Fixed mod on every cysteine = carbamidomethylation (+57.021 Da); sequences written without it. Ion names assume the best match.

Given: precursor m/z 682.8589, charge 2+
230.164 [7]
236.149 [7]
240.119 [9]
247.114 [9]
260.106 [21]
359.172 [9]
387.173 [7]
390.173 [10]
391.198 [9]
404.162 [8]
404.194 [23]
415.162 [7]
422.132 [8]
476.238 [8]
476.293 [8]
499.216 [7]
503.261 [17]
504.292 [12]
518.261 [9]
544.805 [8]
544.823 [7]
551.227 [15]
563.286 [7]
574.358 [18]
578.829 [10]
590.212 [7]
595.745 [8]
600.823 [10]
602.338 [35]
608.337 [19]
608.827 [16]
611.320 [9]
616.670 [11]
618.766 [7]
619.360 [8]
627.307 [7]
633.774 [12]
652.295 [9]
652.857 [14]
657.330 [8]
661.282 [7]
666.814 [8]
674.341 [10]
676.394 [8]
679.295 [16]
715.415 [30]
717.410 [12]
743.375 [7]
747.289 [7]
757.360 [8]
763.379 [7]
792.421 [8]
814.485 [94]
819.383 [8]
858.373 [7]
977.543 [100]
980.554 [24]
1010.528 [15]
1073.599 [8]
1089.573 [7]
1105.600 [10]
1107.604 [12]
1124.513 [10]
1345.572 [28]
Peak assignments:
260.106	b2
359.172	internal VVC
387.173	y3-NH3
391.198	internal QYV
404.194	y3
503.261	y4
551.227	b4
602.338	y5
608.827	y10-NH3²⁺
674.341	precursor-NH3²⁺
715.415	y6
763.379	b6
814.485	y7
977.543	y8
1105.600	y9
Hits:
1) MQQYVLVVCPK (confidence 99%)
Modified residues: only the fixed ones | Formula: C61H101N15O16S2 | Explained intensity: 45% | Bond coverage: 7 of 10 | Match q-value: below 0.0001 | Source protein: Ig-like domain-containing protein (A0A8C9YHN9) | Residues: 192-202 | Residues whose order the peaks leave open: M1-Q2, C9-K11

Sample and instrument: The digesting enzyme was trypsin. Instrument: timsTOF Pro.